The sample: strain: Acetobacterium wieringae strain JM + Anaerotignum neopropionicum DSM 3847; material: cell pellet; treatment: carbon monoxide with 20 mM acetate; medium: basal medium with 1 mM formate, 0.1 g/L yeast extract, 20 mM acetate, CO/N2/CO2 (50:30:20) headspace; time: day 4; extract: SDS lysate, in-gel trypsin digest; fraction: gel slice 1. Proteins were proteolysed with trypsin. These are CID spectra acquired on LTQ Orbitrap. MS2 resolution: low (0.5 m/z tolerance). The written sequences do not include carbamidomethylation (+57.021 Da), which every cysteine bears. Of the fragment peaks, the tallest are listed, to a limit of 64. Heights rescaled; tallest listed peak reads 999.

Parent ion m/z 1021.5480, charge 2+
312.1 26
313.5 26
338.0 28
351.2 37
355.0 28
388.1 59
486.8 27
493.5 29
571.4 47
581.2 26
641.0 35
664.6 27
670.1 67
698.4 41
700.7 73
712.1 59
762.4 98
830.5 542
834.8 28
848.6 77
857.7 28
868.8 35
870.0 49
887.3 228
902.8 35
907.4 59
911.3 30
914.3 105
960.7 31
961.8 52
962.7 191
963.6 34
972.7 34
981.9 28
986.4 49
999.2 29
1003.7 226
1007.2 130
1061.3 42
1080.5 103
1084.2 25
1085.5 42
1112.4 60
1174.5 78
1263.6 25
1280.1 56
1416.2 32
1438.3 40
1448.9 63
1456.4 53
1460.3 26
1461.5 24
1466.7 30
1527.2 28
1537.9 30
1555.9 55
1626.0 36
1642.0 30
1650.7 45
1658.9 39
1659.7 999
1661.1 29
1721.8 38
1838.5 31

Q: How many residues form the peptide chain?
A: Residues: 21.

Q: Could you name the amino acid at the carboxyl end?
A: It is lysine (K).

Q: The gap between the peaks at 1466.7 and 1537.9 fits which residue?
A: The gap comes to 71.2. The residue that fits is alanine (A), residue mass 71.0.

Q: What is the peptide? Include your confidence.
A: VGIIPTGTELVEAGEAMAVGK - firm

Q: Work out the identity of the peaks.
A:
b(6): 581.2
y(8): 762.4
y(17)^2+: 830.5
y(18)^2+: 887.3
y(10) or y(20)-H2O^2+: 962.7
y(11): 1061.3
b(11): 1080.5
y(12): 1174.5
b(15): 1466.7
b(16): 1537.9
b(17)-H2O: 1650.7
y(17): 1659.7
b(18)-H2O: 1721.8

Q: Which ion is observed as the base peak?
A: m/z 1659.7 is y(17): the last 17 residues (PTGTELVEAGEAMAVGK), charge 1+.